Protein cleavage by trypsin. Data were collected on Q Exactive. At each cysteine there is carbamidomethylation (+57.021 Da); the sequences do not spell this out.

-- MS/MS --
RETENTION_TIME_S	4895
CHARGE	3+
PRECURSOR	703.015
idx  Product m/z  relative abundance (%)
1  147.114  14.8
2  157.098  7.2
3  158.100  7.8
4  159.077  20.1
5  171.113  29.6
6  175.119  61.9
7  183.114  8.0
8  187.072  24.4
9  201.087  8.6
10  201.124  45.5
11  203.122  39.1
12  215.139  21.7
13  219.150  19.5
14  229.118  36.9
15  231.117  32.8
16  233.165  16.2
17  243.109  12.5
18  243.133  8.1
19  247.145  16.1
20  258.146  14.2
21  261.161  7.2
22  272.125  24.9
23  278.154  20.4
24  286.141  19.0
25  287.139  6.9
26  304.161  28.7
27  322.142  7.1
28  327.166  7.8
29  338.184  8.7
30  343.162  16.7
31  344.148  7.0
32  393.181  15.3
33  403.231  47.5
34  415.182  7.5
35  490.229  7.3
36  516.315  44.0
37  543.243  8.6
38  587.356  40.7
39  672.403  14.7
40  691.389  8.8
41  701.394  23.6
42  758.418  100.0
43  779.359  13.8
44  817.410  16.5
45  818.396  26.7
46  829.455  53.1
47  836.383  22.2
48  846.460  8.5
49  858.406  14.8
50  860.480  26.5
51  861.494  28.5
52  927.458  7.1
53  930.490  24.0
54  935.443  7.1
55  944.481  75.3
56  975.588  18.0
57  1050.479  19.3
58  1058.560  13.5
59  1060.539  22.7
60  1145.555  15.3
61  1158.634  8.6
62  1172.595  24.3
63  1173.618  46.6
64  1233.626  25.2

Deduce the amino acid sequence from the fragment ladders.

Precursor record: m/z 703.015 | charge 3+ | neutral mass 2106.023 Da.

y series | from C-terminus | start H2O + H+ (19.018):
y1 175.119: +156.101 = R
y2 304.161: +129.042 = E
y3 403.231: +99.070 = V
y4 516.315: +113.084 = L/I
y5 587.356: +71.041 = A
y6 701.394: +114.038 = N
y7 758.418: +57.024 = G
y8 829.455: +71.037 = A
y9 944.481: +115.026 = D
y11 1172.595: +228.114 = a gap that may be D + L/I, or E + V (this step gives no order)
Delta mass, final y ion to intact peptide (MH+): 934.44 = an unread stretch

b series | from N-terminus | start H+ (1.007):
b? 258.146: +257.139 = a gap that may be E + K, or R + T (this step gives no order)
b? 779.359: +521.213 = an unread stretch
b? 836.383: +57.024 = G
b? 935.443: +99.060 = V
b? 1050.479: +115.036 = D

The complement of y 944.481 lies 113.08 from b 1050.479: L/I

That gives [257.139 Da][521.213 Da]GVDLDAGNALVER; these steps do not settle the rest. Any L could be I.

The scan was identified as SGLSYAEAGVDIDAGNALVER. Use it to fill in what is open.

The gap of 257.139 is SGL, calculated 257.138.
The gap of 521.213 is SYAEA, calculated 521.212.
The whole peptide comes to 2106.023 Da, against 2106.023 measured.

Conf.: confident
Peak assignments: int. GV (157.098), int. DA-CO (159.077), y1 (175.119), int. LS-H2O (183.114), int. DA (187.072), int. AE (201.087), int. LS (201.124), int. DI (229.118), int. AGN (243.109), b3 (258.146), int. AEA (272.125), y2-NH3 (287.139), y2 (304.161), int. SYA (322.142), b4-H2O (327.166), int. AGVD (343.162), int. DID (344.148), y3 (403.231), b5-H2O (490.229), y4 (516.315), y5 (587.356), y6 (701.394), y7 (758.418), b8 (779.359), y8 (829.455), b9 (836.383), y9-NH3 (927.458), b10 (935.443), y9 (944.481), b11 (1050.479), b12-H2O (1145.555), y11 (1172.595)
Likely co-fragmented peptide: VADEQGLALLDMK, charge 2, m/z 701.87; its peaks: y1 (147.114), b2 (171.113), y2 (278.154), b3 (286.141), y3 (393.181), b4 (415.182), b5 (543.243)